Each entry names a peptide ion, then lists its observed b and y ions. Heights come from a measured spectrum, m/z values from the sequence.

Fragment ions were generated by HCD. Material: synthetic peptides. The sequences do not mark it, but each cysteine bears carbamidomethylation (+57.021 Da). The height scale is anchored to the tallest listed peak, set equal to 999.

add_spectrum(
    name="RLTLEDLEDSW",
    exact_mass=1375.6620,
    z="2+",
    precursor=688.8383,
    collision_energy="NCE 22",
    mzs=np.array([1172.579,1085.547,970.520,841.478,728.394,613.367,586.793,543.277,536.199,485.764,407.156,292.129,270.192,205.097]),
    intensities=np.array([999,679,509,450,160,120,250,120,120,90,230,500,60,979]),
    assignment=["b10","b9","b8","b7","b6","b5","b10^2+","b9^2+","y4","b8^2+","y3","y2","b2","y1"]
)

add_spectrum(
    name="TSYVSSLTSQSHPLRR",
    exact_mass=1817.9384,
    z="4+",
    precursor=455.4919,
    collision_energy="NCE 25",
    mzs=np.array([734.405,684.871,641.355,625.283,597.839,541.297,490.773,447.257,398.895,383.228,361.200,352.150,327.518,189.087,175.119]),
    intensities=np.array([70,440,110,40,160,999,639,130,40,60,100,60,40,140,20]),
    assignment=["y13^2+","y12^2+","y11^2+","b6","y10^2+","y9^2+","y8^2+","y7^2+","y10^3+","y6^2+","y9^3+","b3","y8^3+","b2","y1"]
)

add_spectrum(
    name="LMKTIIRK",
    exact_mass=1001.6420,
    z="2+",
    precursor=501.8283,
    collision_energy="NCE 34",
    mzs=np.array([889.565,758.525,630.430,587.359,529.382,474.274,445.286,428.775,416.298,379.766,373.227,315.719,303.214,245.132,147.113]),
    intensities=np.array([130,619,999,10,180,50,150,30,70,270,10,30,30,40,250]),
    assignment=["y7","y6","y5","b5","y4","b4","y7^2+","b7^2+","y3","y6^2+","b3","y5^2+","y2","b2","y1"]
)

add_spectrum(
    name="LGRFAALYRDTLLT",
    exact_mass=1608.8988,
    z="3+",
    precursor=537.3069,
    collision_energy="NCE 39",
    mzs=np.array([892.504,745.928,729.441,689.385,632.844,616.357,582.320,562.308,545.319,524.806,474.282,327.214,233.150,171.113,120.066]),
    intensities=np.array([90,110,190,509,729,130,999,60,50,150,40,160,50,80,929]),
    assignment=["b8","b13^2+","b7","b12^2+","b11^2+","b6","b10^2+","y5","b5","b9^2+","b4","b3","y2","b2","y1"]
)

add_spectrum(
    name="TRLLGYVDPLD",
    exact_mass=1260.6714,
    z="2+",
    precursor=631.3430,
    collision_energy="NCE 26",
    mzs=np.array([1128.641,1015.557,918.504,803.477,778.362,704.409,564.824,541.346,508.282,484.324,459.756,459.209,402.242,344.182,258.156,247.129,134.045]),
    intensities=np.array([10,70,999,250,10,110,20,30,270,60,170,130,10,450,10,40,10]),
    assignment=["b10","b9","b8","b7","y7","b6","b10^2+","b5","b9^2+","b4","b8^2+","y4","b7^2+","y3","b2","y2","y1"]
)

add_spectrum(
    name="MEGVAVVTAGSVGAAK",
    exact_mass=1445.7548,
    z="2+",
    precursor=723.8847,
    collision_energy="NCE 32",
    mzs=np.array([1315.722,1186.679,1129.658,1030.589,959.552,860.484,761.415,686.354,660.367,658.364,589.330,587.286,532.309,488.217,445.277,417.180,346.208,318.112,289.187,261.090,218.150,147.113]),
    intensities=np.array([30,200,30,849,559,999,879,30,330,20,360,160,80,220,90,200,280,769,50,529,80,90]),
    assignment=["y15","y14","y13","y12","y11","y10","y9","b7","y8","y15^2+","y7","b6","y6","b5","y5","b4","y4","b3","y3","b2","y2","y1"]
)

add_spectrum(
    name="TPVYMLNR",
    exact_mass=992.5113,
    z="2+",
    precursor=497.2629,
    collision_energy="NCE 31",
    mzs=np.array([892.471,795.418,696.350,592.280,533.286,461.239,446.739,402.246,298.176,289.162,199.108,175.119]),
    intensities=np.array([80,490,999,10,310,30,380,110,120,30,180,40]),
    assignment=["y7","y6","y5","b5","y4","b4","y7^2+","y3","b3","y2","b2","y1"]
)

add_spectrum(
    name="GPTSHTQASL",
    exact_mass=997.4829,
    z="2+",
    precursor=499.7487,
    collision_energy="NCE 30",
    mzs=np.array([867.396,844.416,780.363,743.368,709.326,656.336,581.268,519.277,480.220,471.238,434.201,418.230,390.685,355.167,343.161,290.171,256.129,219.134,155.081,132.102,110.071]),
    intensities=np.array([400,170,699,70,290,30,90,20,100,60,210,20,180,100,30,60,60,999,140,549,20]),
    assignment=["b9","y8","b8","y7","b7","y6","b6","y5","b5","y9^2+","b9^2+","y4","b8^2+","b7^2+","b4","y3","b3","y2","b2","y1","imm. H"]
)

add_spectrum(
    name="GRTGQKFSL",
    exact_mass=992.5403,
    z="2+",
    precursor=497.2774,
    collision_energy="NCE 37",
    mzs=np.array([862.453,775.421,628.353,500.258,494.297,431.730,388.214,372.199,366.202,340.192,315.178,314.680,219.134,214.130,132.102]),
    intensities=np.array([20,130,999,709,30,210,470,230,40,10,70,20,410,140,220]),
    assignment=["b8","b7","b6","b5","y4","b8^2+","b7^2+","b4","y3","y6^2+","b3","b6^2+","y2","b2","y1"]
)